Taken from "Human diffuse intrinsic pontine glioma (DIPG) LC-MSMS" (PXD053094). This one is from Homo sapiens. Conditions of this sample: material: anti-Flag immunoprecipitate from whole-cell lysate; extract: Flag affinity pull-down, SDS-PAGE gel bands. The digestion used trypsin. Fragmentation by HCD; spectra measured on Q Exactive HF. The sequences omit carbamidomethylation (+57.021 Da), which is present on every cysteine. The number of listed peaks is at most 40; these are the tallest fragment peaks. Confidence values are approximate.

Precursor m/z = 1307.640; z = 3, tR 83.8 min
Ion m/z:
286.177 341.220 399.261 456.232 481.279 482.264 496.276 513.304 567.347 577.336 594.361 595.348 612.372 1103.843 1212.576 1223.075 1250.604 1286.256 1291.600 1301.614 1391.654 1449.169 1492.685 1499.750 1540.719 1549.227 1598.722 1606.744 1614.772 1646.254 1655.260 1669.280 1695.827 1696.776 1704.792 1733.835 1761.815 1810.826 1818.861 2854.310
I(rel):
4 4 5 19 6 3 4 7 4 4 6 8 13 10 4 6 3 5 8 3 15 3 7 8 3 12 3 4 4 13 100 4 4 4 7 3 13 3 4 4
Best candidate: ATLLNVPDLSDSIHSANASERDDISEIQSLASDHSGR
Certainty: 90%
Elemental formula: C161H262N50O64; Calculated monoisotopic mass: 3919.8784 Da; Cleavages seen: 14 of 36; Species: Homo sapiens
Annotated peaks: y4 at 456.232, y14 at 1499.750, y15 at 1614.772, y23^2 at 1223.075, y24^2 at 1291.600, y26^2 at 1391.654, y27^2 at 1449.169, y28^2 at 1492.685, y29^2 at 1549.227, y30^2 at 1606.744, y31^2 at 1655.260, y32^2 at 1704.792, y33^2 at 1761.815, y34^3 at 1212.576, b3 at 286.177, b4 at 399.261, b5 at 513.304, b6 at 612.372, y29-NH3^2 at 1540.719, y31-H2O^2 at 1646.254, b5-NH3 at 496.276, b6-H2O at 594.361, b6-NH3 at 595.348, int. LLN at 341.220